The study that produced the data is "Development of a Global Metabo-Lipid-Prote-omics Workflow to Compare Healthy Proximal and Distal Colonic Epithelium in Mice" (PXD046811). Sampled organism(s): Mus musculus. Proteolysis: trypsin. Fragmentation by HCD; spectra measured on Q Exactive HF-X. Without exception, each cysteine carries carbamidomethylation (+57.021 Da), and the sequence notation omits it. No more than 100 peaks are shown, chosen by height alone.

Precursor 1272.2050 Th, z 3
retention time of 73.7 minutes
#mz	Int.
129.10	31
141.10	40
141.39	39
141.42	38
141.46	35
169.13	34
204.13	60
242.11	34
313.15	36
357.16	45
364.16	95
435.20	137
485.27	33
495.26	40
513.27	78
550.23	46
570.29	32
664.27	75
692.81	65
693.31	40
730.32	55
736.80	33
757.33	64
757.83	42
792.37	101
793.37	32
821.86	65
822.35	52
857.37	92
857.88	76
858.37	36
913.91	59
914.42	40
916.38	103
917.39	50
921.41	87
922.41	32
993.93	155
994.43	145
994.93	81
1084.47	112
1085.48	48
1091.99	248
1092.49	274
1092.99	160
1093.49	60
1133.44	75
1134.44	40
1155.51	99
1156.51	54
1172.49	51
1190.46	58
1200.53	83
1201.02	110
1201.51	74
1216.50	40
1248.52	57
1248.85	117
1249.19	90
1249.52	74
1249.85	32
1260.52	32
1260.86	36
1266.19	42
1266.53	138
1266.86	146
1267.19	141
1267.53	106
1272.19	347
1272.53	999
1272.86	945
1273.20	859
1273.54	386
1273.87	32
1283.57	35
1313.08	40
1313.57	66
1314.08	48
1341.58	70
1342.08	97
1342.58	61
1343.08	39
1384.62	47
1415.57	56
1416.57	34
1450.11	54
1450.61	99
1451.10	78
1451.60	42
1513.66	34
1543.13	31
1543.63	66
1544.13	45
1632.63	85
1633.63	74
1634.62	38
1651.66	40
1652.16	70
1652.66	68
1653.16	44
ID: APGSSLGCGEGCGPQGCPVCLAEETQAYEKNDACGK
Chance of being right: 99%
Other contenders: none
Modifications: only the fixed ones | Monoisotopic mass: 3813.5797 Da | Precursor mass error: +3.5 ppm | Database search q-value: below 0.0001 | Protein's organism: Mus musculus | Observed mass: 3813.593 Da | Order not shown by the fragments: P2-S4, S5-L6, G9-E10, G11-C12, P14-Q15, G16-C17, P18-V19, G35-K36
Matched peaks: 129.10 y1-H2O, 141.10 a2, 204.13 y2, 242.11 int PGS, 313.15 b4, 357.16 int CPV, 364.16 y3, 435.20 y4, 485.27 a6, 495.26 b6-H2O, 513.27 b6, 550.23 y5, 570.29 b7, 664.27 y6, 692.81 y12++, 693.31 y12++ M+1, 730.32 b8, 757.33 y13++, 757.83 y13++ M+1, 792.37 y7, 793.37 y7 M+1, 821.86 y14++, 822.35 y14++ M+1, 857.37 y15++, 857.88 y15++ M+1, 858.37 y15++ M+2, 913.91 y16++, 914.42 y16++ M+1, 916.38 b10, 917.39 b10 M+1, 921.41 y8, 922.41 y8 M+1, 993.93 y17++, 994.43 y17++ M+1, 994.93 y17++ M+2, 1084.47 y9, 1085.48 y9 M+1, 1091.99 y19++, 1092.49 y19++ M+1, 1092.99 y19++ M+2, 1093.49 y19++ M+3, 1133.44 b12, 1134.44 b12 M+1, 1155.51 y10, 1156.51 y10 M+1, 1190.46 b13, 1200.53 y21++, 1201.02 y21++ M+1, 1201.51 y21++ M+2, 1248.52 y35+++, 1248.85 y35+++ M+1, 1249.19 y35+++ M+2, 1249.52 y35+++ M+3, 1266.19 precursor-H2O+++, 1266.53 precursor-NH3+++, 1266.86 precursor-NH3+++ M+1, 1267.19 precursor-NH3+++ M+2, 1267.53 precursor-NH3+++ M+3, 1283.57 y11, 1313.08 y23++, 1313.57 y23++ M+1, 1314.08 y23++ M+2, 1341.58 y24++, 1342.08 y24++ M+1, 1342.58 y24++ M+2, 1343.08 y24++ M+3, 1384.62 y12, 1415.57 b15, 1416.57 b15 M+1, 1450.11 y26++, 1450.61 y26++ M+1, 1451.10 y26++ M+2, 1451.60 y26++ M+3, 1513.66 y13, 1543.13 y28++, 1543.63 y28++ M+1, 1544.13 y28++ M+2, 1632.63 b17, 1633.63 b17 M+1, 1651.66 y30++, 1652.16 y30++ M+1, 1652.66 y30++ M+2, 1653.16 y30++ M+3